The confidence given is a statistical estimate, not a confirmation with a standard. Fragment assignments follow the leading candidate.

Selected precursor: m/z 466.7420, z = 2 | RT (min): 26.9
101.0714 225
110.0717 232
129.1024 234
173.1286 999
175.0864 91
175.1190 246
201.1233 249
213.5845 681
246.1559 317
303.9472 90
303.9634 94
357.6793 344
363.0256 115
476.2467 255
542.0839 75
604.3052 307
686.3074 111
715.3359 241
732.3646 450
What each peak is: y1 +R = 175.1190; y2 +A = 246.1559; y4 +TE = 476.2467; y5 +Q = 604.3052; y6 +Q = 732.3646; b2 +SL = 201.1233; y6-17 = 715.3359; y6-18^2+ = 357.6793; a2 = 173.1286; immonium Q = 101.0714
Peptide call: SLQQTEAR
Conf.: 99%
Modifications: none
Chemical formula: C37H65N13O15
Precursor mass error: -3.1 ppm
Bond coverage: 5 of 7
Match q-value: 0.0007
Protein match: Centromere-associated protein E (Cenpe, Q6RT24)
Position in protein: 1756-1763

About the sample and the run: Organism of origin: Mus musculus. The study seeks RNA-binding proteins that prefer m6A-modified RNA, using a biotinylated RNA bait from a known m6A site in the Dlg4 (PSD-95) mRNA 3'-UTR. Lysates of a mouse hippocampal cell line were pulled down with m6A-RNA, unmodified A-RNA or no RNA, and the eluates were compared by proteomics. Conditions of this sample: strain: mHippoE-2; material: hippocampal cell line lysate; extract: RNA pulldown, streptavidin-agarose, biotin elution. The enzyme used for digestion was trypsin. Instrument | Q Exactive HF.